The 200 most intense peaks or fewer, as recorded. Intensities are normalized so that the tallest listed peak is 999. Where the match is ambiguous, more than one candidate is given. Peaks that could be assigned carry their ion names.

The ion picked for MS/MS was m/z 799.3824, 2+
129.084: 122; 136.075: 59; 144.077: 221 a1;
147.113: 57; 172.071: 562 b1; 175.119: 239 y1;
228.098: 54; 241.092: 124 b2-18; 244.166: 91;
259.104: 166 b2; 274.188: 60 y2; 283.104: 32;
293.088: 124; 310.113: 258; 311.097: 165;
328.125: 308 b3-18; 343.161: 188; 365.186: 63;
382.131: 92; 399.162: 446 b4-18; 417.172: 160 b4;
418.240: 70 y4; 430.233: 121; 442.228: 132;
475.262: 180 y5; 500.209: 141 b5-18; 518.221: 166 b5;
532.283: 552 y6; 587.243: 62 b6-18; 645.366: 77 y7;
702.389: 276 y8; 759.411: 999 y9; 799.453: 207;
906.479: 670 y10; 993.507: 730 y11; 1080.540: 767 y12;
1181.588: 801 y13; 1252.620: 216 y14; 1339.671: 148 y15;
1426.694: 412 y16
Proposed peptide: (carb)-QSSATSSFGGLGGGSVR
Confidence: probable, 90%
Modifications: carbamylation on the N-terminus | Molecular formula: C64H104N22O26 | Monoisotopic mass: 1596.7492 Da | Backbone bonds with an ion: 15 of 16 | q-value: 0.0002 | From protein: Keratin, type I cytoskeletal 19 (KRT19, P08727) | Position in protein: 8-24 | Precursor neutral mass: 1596.750 Da

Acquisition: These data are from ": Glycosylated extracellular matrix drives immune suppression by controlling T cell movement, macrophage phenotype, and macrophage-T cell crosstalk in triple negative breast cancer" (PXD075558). Biological source: Homo sapiens. The protein sample was treated with trypsin for digestion. Instrument: Q Exactive.